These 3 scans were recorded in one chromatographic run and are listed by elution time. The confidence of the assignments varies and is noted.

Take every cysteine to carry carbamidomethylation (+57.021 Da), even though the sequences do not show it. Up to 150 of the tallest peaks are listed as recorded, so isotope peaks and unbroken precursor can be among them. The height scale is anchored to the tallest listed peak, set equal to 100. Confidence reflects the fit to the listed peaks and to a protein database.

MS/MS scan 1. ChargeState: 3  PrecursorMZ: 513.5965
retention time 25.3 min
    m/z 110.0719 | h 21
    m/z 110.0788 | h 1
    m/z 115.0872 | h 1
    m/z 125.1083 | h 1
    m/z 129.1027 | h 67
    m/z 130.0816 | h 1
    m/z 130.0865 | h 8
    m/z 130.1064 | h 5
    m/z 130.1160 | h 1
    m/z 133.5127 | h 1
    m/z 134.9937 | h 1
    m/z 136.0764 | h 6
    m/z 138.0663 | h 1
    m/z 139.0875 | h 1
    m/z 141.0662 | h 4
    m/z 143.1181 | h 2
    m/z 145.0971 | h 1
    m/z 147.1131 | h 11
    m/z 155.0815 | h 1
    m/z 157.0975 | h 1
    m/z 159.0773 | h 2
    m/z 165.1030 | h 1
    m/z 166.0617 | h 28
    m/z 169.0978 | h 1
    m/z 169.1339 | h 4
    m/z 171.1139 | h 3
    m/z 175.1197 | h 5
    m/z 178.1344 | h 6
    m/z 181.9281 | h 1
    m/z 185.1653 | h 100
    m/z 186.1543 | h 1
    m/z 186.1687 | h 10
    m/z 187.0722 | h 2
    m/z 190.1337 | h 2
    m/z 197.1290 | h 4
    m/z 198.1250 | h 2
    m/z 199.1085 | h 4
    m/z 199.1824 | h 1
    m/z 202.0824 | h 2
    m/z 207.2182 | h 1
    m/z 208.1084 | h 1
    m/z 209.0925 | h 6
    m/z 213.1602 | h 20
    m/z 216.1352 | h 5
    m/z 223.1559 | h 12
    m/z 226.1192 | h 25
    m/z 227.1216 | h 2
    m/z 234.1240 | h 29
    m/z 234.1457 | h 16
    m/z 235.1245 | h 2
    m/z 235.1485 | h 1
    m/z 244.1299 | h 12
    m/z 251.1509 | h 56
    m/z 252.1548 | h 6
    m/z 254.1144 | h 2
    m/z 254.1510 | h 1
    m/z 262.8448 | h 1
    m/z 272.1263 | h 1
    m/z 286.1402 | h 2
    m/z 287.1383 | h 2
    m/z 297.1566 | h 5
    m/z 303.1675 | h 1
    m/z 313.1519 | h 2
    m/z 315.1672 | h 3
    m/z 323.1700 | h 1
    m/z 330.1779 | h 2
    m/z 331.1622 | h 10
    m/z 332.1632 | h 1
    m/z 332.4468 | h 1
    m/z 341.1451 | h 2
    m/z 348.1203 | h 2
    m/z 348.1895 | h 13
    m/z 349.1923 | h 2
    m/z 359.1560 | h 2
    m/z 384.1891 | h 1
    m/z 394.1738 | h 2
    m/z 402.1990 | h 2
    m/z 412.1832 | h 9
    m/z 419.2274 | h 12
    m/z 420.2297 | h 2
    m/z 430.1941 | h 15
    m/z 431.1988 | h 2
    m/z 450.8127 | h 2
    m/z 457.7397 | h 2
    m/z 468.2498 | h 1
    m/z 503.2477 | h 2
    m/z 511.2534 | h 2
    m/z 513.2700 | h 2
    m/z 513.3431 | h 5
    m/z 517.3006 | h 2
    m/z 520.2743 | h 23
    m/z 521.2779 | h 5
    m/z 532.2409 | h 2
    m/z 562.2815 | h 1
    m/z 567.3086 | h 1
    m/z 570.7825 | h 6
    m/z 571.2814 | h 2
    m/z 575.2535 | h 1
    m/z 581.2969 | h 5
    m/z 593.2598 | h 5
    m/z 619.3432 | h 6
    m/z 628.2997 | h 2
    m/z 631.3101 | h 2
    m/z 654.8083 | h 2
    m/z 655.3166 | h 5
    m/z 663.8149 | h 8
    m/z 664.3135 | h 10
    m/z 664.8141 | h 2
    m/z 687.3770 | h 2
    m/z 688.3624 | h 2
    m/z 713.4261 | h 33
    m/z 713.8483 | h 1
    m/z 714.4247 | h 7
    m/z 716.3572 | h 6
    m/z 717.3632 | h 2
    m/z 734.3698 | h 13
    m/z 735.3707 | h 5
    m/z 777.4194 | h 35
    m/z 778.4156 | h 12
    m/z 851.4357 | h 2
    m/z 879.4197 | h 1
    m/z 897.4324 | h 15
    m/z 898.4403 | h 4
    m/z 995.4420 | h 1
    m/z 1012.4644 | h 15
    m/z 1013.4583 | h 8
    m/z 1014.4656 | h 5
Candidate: [+43.0058]-IVSGKDYNVTANSK
How sure: moderate
Other contenders: IVSGK[+43.0058]DYNVTANSK [very weak]
Source protein: L-lactate dehydrogenase A chain (LDHA, P00338) | Precursor neutral mass: 1537.768 Da
Annotated peaks (top candidate):
129.1027 → a1
226.1192 → int VSG-H2O
520.2743 → y5
234.1457 → y2
348.1895 → y3
419.2274 → y4
244.1299 → int VSG
147.1131 → y1
331.1622 → y3-NH3
130.0865 → y1-NH3
619.3432 → y6
136.0764 → Imm-Y
716.3572 → y7-NH3
297.1566 → int NVT-H2O
521.2779 → y5+i
130.1064 → a1+i
216.1352 → y2-H2O
315.1672 → int NVT
349.1923 → y3+i
227.1216 → int VSG-H2O+i
402.1990 → y4-NH3
503.2477 → y5-NH3
717.3632 → y7-NH3+i
287.1383 → int TAN
330.1779 → y3-H2O
420.2297 → y4+i
879.4197 → y8-NH3
235.1485 → y2+i
332.1632 → y3-NH3+i
157.0975 → b1

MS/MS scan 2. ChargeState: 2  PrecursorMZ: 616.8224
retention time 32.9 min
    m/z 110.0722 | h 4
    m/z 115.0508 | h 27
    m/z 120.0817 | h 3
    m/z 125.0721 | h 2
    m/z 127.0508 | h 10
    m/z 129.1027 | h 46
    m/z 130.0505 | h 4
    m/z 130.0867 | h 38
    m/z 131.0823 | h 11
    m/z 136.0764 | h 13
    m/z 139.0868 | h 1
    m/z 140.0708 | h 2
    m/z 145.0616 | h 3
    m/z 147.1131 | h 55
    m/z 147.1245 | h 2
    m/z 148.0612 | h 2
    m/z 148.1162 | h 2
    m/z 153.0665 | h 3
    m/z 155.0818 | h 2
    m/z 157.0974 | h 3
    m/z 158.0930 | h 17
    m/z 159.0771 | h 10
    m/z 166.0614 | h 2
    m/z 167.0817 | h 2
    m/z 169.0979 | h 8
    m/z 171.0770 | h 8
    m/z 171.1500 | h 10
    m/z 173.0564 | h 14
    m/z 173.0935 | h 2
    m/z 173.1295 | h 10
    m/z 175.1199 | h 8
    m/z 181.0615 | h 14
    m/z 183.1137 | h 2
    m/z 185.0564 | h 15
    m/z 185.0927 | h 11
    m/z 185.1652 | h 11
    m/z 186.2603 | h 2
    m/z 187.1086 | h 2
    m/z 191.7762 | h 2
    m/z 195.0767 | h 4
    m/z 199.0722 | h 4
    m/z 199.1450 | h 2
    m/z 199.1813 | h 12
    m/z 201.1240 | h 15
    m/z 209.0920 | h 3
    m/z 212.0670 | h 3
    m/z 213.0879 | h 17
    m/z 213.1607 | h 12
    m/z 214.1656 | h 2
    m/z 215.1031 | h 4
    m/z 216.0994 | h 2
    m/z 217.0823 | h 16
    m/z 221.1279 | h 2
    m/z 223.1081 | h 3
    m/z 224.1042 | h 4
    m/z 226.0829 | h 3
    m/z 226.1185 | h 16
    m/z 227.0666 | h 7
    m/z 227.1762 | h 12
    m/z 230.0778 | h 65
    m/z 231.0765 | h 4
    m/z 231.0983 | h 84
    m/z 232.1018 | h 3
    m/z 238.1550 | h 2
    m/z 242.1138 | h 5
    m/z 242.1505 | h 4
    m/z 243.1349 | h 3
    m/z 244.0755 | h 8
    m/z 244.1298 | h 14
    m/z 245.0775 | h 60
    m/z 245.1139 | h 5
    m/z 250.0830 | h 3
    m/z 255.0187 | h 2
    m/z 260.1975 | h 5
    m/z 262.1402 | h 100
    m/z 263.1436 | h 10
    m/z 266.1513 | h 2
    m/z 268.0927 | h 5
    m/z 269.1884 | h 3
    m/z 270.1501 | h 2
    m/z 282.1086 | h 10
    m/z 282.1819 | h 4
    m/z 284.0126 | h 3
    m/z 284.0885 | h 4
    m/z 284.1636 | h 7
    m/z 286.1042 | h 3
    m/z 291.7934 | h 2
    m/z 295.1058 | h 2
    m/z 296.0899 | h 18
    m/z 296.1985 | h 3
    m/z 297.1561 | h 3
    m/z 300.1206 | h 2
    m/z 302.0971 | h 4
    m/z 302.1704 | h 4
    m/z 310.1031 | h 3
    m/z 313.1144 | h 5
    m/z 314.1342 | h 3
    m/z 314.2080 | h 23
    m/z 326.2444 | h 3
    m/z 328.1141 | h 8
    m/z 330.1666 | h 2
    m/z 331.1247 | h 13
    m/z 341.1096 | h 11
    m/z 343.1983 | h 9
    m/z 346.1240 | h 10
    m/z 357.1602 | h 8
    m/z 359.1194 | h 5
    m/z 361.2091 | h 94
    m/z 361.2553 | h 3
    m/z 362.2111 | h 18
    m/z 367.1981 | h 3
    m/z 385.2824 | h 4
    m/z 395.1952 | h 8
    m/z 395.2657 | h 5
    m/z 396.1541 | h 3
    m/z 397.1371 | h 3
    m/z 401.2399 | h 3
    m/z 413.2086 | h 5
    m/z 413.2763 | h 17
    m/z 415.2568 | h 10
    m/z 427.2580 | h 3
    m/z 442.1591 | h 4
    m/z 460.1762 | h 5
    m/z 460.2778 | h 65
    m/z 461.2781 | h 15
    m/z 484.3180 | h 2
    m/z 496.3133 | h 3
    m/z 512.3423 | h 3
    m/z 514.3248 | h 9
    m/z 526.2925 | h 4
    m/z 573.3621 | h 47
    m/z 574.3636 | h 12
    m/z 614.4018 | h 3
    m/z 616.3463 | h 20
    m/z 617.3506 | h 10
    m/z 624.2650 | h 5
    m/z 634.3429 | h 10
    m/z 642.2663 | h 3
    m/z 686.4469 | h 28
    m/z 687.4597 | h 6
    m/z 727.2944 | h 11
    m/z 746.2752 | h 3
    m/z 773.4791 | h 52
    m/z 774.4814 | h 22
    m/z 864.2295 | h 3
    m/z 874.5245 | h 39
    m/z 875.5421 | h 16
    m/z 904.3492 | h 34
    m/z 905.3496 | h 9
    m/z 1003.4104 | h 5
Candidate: GGDQ[+0.9840]TSLLVVDK
How sure: very strong
Other contenders: none
Theoretical neutral mass: 1231.6296 Da | Mass error: +0.5 ppm | Share of listed intensity explained: 69% | Precursor neutral mass: 1231.630 Da
Annotated peaks:
262.1402 → y2
361.2091 → y3
231.0983 → int Q[+0.9840]T
460.2778 → y4
230.0778 → b3
245.0775 → int DQ[+0.9840]
147.1131 → y1
773.4791 → y7
573.3621 → y5
129.1027 → y1-H2O
874.5245 → y8
130.0867 → y1-NH3
686.4469 → y6
115.0508 → b2
314.2080 → int SLL
774.4814 → y7+i
362.2111 → y3+i
413.2763 → int SLLV
213.0879 → int Q[+0.9840]T-H2O
217.0823 → int DQ[+0.9840]-CO
201.1240 → int SL
461.2781 → y4+i
173.0564 → int GD
244.1298 → y2-H2O
331.1247 → a4
227.1762 → int LL
199.1813 → int LL-CO
213.1607 → int LV
574.3636 → y5+i
185.1652 → int LV-CO
341.1096 → b4-H2O
263.1436 → y2+i
171.1500 → int VV-CO
346.1240 → int DQ[+0.9840]T
173.1295 → int SL-CO
415.2568 → int TSLL
343.1983 → y3-H2O
328.1141 → int DQ[+0.9840]T-H2O
284.1636 → int TSL-H2O
245.1139 → y2-NH3
359.1194 → b4
442.1591 → b5-H2O
302.0971 → int GDQ[+0.9840]
215.1031 → int VD
302.1704 → int TSL
326.2444 → int LLV
212.0670 → b3-H2O
232.1018 → int Q[+0.9840]T+i
427.2580 → int LVVD
145.0616 → int GD-CO
296.1985 → int SLL-H2O
187.1086 → int VD-CO
148.1162 → y1+i
199.1450 → int VV
183.1137 → int SL-H2O
214.1656 → int LV+i

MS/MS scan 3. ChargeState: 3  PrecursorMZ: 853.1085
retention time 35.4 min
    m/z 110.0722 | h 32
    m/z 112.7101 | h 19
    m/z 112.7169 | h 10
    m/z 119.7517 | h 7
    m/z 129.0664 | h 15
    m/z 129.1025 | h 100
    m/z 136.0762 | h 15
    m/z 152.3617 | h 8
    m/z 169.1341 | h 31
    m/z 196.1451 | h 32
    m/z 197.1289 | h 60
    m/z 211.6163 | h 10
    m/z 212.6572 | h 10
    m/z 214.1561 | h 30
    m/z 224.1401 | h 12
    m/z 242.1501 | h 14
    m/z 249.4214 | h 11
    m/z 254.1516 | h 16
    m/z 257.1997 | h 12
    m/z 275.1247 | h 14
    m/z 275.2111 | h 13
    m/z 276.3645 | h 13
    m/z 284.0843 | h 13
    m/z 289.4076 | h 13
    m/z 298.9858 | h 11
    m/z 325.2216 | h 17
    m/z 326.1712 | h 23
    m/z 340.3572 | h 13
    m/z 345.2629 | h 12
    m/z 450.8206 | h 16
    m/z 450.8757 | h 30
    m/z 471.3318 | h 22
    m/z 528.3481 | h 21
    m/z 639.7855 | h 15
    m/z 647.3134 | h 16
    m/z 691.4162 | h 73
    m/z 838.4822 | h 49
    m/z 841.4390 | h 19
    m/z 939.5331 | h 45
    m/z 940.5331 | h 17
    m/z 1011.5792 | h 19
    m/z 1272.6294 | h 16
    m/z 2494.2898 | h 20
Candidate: QLTLQHHMGSADLNATFYGPVKK selected as M+1
How sure: strong
Other contenders: none
Theoretical neutral mass: 2555.2955 Da | Share of listed intensity explained: 53% | Source protein: Cullin-3 (CUL3, Q13618) | Precursor neutral mass: 2556.304 Da (M+1 peak)
Annotated peaks:
129.1025 → y1-H2O
691.4162 → y6
838.4822 → y7
939.5331 → y8
110.0722 → Imm-H
214.1561 → a2
326.1712 → b3-NH3
471.3318 → y4
528.3481 → y5
841.4390 → b7-NH3
940.5331 → y8+i
254.1516 → int GPV
136.0762 → Imm-Y
242.1501 → b2
275.2111 → y2
224.1401 → b2-H2O
257.1997 → y2-H2O

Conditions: organism=Homo sapiens. Proteins were cut into peptides with trypsin. The fragments were produced by HCD.